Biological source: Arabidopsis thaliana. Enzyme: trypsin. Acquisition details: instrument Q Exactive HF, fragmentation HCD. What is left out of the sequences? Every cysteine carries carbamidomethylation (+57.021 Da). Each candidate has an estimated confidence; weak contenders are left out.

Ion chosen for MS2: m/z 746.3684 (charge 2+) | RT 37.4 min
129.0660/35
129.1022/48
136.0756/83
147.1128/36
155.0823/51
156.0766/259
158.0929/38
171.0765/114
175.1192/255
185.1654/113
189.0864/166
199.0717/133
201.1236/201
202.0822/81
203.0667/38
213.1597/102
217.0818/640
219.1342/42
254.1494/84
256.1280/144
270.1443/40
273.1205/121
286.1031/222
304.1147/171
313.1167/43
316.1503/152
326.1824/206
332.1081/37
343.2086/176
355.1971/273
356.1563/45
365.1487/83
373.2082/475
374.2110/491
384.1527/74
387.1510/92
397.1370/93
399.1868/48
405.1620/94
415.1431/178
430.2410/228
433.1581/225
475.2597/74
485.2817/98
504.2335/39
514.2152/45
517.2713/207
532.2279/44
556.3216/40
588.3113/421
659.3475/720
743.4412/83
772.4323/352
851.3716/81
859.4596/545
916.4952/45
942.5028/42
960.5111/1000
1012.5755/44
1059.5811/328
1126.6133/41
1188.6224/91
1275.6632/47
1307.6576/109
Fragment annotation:
175.1192: y1 +R
343.2086: y3 +PA
430.2410: y4 +S
517.2713: y5 +S
588.3113: y6 +A
659.3475: y7 +A
772.4323: y8 +L
859.4596: y9 +S
960.5111: y10 +T
1059.5811: y11 +V
1188.6224: y12 +E
1275.6632: y13 +S
217.0818: b2 +TD
304.1147: b3 +S
433.1581: b4 +E
532.2279: b5 +V
158.0929: y1-17
326.1824: y3-17
942.5028: y10-18
199.0717: b2-18
286.1031: b3-18
415.1431: b4-18
514.2152: b5-18
189.0864: a2
405.1620: a4
504.2335: a5
201.1236: VT internal
203.0667: DS internal
256.1280: SPA internal
316.1503: SEV internal
332.1081: DSE internal
373.2082: TSLA internal
ID: TDSEVTSLAASSPAR, probability 99%
Modified residues: none; Formula: C60H102N18O26; Mass error: +0.7 ppm; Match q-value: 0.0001; Neutral mass: 1490.722 Da; Residues the ladder does not order: T1-D2, P13-A14